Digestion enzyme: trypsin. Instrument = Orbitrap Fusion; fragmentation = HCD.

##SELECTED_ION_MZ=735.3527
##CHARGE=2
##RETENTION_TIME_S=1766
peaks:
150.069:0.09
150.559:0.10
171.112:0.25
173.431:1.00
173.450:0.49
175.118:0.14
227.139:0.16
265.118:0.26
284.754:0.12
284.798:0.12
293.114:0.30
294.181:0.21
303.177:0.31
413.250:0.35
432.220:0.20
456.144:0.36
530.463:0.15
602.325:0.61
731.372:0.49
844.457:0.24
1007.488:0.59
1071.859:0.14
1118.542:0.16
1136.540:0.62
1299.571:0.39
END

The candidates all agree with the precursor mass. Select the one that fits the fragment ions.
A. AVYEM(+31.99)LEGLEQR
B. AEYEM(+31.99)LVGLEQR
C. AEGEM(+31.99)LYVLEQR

AVYEM(+31.99)LEGLEQR, listed as A.

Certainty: 0.90
Ion assignments: 171.11 -> b2 | 175.12 -> y1 | 265.12 -> int. YE-CO | 293.11 -> int. YE | 303.18 -> y2 | 432.22 -> y3 | 456.14 -> int. YEM(+31.99) | 602.33 -> y5 | 731.37 -> y6 | 844.46 -> y7 | 1007.49 -> y8 | 1136.54 -> y9 | 1299.57 -> y10